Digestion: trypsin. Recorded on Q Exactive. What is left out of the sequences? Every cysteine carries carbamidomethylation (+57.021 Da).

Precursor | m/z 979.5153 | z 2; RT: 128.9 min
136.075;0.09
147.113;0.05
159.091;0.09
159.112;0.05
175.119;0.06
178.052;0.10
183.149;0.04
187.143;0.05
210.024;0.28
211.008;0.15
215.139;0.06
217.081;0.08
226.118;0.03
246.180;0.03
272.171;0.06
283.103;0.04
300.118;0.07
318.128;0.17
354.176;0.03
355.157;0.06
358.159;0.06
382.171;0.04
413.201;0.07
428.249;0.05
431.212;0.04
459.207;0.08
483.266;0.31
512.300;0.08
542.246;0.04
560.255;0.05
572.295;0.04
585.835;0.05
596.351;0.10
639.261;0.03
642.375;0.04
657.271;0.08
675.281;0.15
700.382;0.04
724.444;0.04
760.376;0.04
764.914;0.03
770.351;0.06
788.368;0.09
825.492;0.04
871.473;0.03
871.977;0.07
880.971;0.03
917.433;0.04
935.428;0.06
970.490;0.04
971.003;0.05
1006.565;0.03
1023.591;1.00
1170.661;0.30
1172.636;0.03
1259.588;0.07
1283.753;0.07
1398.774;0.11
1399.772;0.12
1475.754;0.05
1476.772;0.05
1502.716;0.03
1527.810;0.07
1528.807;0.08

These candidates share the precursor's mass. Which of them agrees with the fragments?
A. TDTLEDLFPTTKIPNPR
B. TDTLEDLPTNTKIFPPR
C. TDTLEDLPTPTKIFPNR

Option A, TDTLEDLFPTTKIPNPR. b and y ions with a match: 23 for A, 15 for B and 14 for C.

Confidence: confident
Annotated peaks: 1023.591 = y9; 483.266 = y4; 1170.661 = y10; 318.128 = b3; 675.281 = b6; 1399.772 = y12+i; 1398.774 = y12; 596.351 = y5; 788.368 = b7; 512.300 = y9(2+); 217.081 = b2; 459.207 = internal-DTLE; 657.271 = b6-H2O; 1528.807 = y13+i; 1283.753 = y11; 413.201 = b4-H2O; 871.977 = y15(2+)+i; 1527.810 = y13; 300.118 = b3-H2O; 215.139 = internal-TL; 358.159 = internal-LED; 272.171 = y2; 770.351 = b7-H2O; 175.119 = y1; 935.428 = b8; 971.003 = parent-NH3(2+); 560.255 = b5; 1475.754 = b13; 187.143 = internal-TL-CO; 585.835 = y10(2+); 428.249 = internal-PTTK; 724.444 = y6; 642.375 = y11(2+); 825.492 = y7; 431.212 = b4; 542.246 = b5-H2O; 871.473 = y15(2+); 1006.565 = y9-NH3